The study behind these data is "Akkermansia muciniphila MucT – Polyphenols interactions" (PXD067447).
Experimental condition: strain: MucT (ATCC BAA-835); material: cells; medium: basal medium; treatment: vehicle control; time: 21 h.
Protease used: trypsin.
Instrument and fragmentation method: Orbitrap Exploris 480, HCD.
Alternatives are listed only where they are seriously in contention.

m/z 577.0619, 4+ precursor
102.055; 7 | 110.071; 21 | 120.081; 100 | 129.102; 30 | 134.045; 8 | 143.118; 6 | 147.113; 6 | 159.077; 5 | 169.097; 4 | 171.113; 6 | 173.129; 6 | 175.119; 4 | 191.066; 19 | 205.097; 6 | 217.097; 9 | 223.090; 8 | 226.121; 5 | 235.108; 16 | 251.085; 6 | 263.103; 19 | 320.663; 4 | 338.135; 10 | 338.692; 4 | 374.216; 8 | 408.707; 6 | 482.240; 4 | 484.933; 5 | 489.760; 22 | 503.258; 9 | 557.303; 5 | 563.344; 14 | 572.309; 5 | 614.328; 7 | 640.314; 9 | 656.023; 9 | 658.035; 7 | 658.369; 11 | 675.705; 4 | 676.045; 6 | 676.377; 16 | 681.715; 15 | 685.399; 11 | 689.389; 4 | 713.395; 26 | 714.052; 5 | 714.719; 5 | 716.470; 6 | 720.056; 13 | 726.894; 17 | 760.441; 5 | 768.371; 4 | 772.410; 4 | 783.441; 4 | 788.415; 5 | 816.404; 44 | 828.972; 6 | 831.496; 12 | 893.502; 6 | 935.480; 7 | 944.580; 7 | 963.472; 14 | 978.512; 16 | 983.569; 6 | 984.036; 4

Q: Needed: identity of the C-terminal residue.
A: Lysine (K).

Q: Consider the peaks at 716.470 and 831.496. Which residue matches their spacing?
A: The difference is 115.026, which corresponds to aspartate (D), residue mass 115.027.

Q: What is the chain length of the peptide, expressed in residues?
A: Its length is 20 residues.

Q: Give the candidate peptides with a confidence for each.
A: FDASVEHFKQTALDAEKKLK (prob. 99%)

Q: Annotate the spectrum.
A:
120.081 → imm(F)
129.102 → y1-H2O
110.071 → imm(H)
263.103 → b2
235.108 → a2
681.715 → y18³⁺
720.056 → y19³⁺
831.496 → y7
658.369 → y17³⁺ iso1
102.055 → imm(E)
658.035 → y17³⁺
944.580 → y8
716.470 → y6
893.502 → y15²⁺
828.972 → y14²⁺
147.113 → y1
760.441 → y13²⁺
Probably co-isolated: TARDLGVCFGD [z=2] - y1 134.045, y2 191.066, y3 338.135, b5 557.303, b6 614.328, b7 713.395, b8 816.404, b9 963.472